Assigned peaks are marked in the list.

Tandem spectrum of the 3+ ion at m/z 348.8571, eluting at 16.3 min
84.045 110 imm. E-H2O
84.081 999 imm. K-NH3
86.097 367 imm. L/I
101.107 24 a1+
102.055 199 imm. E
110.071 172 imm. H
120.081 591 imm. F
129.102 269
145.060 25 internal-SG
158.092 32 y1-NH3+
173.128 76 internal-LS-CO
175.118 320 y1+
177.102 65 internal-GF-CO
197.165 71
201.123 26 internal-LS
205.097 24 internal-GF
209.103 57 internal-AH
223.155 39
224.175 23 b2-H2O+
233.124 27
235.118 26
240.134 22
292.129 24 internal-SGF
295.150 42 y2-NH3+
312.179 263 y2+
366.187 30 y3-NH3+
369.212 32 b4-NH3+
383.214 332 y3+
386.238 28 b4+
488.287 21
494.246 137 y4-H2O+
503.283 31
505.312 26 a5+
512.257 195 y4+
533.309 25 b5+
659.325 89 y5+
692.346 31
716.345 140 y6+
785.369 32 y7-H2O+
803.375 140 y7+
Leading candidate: KLSGFEAHR (confidence 99%)
PTMs: none; Theoretical neutral mass: 1043.5512 Da; Error: -1.7 ppm; Matched intensity: 90%; Bonds covered: 7 of 8; Neutral mass: 1043.549 Da

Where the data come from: Sample from Schistosoma mansoni. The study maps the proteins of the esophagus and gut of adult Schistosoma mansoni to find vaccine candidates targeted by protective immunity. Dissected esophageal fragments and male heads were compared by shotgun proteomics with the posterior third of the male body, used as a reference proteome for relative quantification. Recorded for this sample: material: male posterior third (back end); time: adult, 45 days after mouse infection; sex: male. The peptides result from digestion with trypsin.